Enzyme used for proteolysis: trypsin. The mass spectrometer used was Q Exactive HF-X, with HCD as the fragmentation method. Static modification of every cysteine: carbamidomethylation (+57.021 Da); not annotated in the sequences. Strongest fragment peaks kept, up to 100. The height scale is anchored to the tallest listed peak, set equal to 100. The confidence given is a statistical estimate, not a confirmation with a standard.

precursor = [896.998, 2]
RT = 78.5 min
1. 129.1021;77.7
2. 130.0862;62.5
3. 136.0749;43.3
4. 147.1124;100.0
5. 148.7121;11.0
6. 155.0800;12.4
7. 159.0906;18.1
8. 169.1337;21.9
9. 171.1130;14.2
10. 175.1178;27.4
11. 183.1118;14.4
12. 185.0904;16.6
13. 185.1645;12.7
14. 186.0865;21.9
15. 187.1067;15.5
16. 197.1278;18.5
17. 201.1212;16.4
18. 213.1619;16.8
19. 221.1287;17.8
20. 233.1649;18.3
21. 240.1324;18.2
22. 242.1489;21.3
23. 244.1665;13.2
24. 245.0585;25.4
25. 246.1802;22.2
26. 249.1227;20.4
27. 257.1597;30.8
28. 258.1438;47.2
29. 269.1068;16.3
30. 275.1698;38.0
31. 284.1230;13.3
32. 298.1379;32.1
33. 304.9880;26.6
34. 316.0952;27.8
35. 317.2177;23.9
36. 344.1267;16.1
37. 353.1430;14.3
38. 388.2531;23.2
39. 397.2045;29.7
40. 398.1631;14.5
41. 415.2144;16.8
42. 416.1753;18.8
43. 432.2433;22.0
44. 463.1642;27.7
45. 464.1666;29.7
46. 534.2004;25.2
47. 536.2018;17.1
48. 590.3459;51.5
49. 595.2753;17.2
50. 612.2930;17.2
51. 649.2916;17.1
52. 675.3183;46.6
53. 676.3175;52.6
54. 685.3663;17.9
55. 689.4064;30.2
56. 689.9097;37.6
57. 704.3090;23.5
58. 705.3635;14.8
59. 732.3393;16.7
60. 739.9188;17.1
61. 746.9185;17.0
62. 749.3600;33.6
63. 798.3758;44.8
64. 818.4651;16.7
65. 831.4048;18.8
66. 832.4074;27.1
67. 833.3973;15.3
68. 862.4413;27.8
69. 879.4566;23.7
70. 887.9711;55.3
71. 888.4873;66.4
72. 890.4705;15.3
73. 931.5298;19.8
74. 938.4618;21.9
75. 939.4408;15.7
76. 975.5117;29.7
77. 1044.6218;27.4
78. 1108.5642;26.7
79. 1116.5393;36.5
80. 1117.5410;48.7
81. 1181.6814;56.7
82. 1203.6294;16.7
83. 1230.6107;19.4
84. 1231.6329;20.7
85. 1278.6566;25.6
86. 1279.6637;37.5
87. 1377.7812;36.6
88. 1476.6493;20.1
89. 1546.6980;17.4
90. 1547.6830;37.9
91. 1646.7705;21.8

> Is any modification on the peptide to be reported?
Modifications to report: none.

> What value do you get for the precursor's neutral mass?
First m/z − 1.00728, then × 2: 1791.981 Da.

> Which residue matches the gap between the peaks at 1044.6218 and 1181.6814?
It works out to 137.0596, which fits histidine (H) (residue mass 137.0589).

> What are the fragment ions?
147.1124 = y1; 275.1698 = y2; 388.2531 = y3; 590.3459 = y5; 705.3635 = y6; 818.4651 = y7; 931.5298 = y8; 1044.6218 = y9; 1181.6814 = y10; 1377.7812 = y12; 689.4064 = y12++; 416.1753 = b4; 612.2930 = b6; 749.3600 = b7; 862.4413 = b8; 975.5117 = b9; 1203.6294 = b11; 129.1021 = y1-H2O; 130.0862 = y1-NH3; 257.1597 = y2-H2O; 258.1438 = y2-NH3; 284.1230 = b3-H2O; 398.1631 = b4-H2O; 595.2753 = b6-NH3; 732.3393 = b7-NH3; 887.9711 = precursor-H2O++; 888.4873 = precursor-NH3++; 689.9097 = y12++ 13C

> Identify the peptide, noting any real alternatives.
1. ETANPVHLILDTTLQK	0.99

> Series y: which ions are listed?
y1, y2, y3, y5, y6, y7, y8, y9, y10 and y12.